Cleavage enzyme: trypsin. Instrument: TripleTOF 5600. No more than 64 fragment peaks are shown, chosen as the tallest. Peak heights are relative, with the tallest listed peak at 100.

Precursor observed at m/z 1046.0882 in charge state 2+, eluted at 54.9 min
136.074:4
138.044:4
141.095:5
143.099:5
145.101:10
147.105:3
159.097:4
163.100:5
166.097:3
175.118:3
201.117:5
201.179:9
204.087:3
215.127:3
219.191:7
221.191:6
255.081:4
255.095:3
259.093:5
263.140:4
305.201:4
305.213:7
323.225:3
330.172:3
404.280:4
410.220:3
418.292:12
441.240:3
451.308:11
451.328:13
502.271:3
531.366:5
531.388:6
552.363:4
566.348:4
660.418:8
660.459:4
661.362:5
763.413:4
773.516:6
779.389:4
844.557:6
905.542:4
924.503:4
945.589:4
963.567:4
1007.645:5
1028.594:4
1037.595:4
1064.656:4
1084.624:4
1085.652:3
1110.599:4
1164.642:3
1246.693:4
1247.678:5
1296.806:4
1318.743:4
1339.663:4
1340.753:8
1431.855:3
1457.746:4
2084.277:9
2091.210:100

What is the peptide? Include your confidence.
[+304.2054]-LIEIAYGFEQATK[+304.2054] (fairly high)

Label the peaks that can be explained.
2091.210 [prec]; 451.328 [y1]; 418.292 [b1]; 1340.753 [b9]; 660.418 [b3]; 773.516 [b4]; 531.388 [b2]; 844.557 [b5]; 1247.678 [y8]; 1064.656 [b7]; 552.363 [y2]; 1037.595 [prec-NH3++]; 136.074 [imm(Y)]; 1084.624 [y7]

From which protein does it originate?
Amidase domain-containing protein (Ahy_A03g016451, A0A445E3H1), residues 494 to 506 (other genes whose proteins hold it: 1).